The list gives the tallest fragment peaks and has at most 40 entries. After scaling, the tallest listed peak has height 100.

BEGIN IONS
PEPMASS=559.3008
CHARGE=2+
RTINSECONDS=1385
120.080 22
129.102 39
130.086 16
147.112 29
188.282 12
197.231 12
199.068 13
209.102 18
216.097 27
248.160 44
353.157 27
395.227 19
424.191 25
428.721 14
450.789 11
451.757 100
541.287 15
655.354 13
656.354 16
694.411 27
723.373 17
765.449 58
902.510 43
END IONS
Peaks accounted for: Imm-F (120.080), y1-H2O (129.102), y1-NH3 (130.086), y1 (147.112), b2-NH3 (199.068), internal-HA (209.102), b2 (216.097), y2 (248.160), b3 (353.157), y3 (395.227), b4 (424.191), y8^2 (451.757), y6 (694.411), b7 (723.373), y7 (765.449), y8 (902.510)
Top hit: SQHASLVFTK (confidence 90%)
Calculated monoisotopic mass: 1116.5928 Da
Share of listed intensity explained: 85%
Bonds covered: 6 of 9
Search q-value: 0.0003
From protein: Ubiquitin conjugation factor E4 ufd-2 (ufd-2, Q09349)
Residues: 164-173
Neutral mass: 1116.587 Da
Order taken from the database: S1-Q2, S5-V7

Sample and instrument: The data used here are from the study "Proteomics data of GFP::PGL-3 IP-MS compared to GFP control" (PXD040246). Taxon: Caenorhabditis elegans. For digestion, trypsin was used. Run on Orbitrap Exploris 480, fragmented with HCD.